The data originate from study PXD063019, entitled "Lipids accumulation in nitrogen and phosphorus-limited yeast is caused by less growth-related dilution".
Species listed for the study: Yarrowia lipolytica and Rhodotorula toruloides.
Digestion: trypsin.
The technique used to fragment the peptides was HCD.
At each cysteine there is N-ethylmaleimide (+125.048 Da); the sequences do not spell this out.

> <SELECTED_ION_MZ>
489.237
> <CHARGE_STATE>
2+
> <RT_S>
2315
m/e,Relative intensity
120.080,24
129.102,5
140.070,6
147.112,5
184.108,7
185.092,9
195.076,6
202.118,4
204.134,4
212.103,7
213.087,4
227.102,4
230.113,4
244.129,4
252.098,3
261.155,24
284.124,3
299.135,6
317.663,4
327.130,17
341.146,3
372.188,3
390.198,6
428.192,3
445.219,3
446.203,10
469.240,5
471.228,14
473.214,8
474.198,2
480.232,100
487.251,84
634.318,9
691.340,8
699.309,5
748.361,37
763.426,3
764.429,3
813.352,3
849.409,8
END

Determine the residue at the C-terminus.
Lysine (K).

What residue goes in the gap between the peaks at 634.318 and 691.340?
The observed gap, 57.022, agrees with the residue mass of glycine (G), 57.021.

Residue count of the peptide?
10 residues.

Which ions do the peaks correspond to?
{"147.112": "y1", "204.134": "y2", "261.155": "y3", "390.198": "y4", "487.251": "y5", "244.129": "y5++", "634.318": "y6", "317.663": "y6++", "691.340": "y7", "748.361": "y8", "849.409": "y9", "230.113": "b2", "129.102": "y1-H2O", "372.188": "y4-H2O", "469.240": "y5-H2O", "212.103": "b2-H2O", "213.087": "b2-NH3", "327.130": "b4-NH3", "473.214": "b5-H2O", "474.198": "b5-NH3", "699.309": "b7-H2O", "813.352": "b9-H2O", "202.118": "a2", "480.232": "precursor-H2O++", "227.102": "int. PE", "284.124": "int. PEG", "341.146": "int. PEGG", "120.080": "F immonium"}

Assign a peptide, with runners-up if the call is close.
QTGGFPEGGK
P(correct): 0.99
Close rivals: none in contention

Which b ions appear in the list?
b2.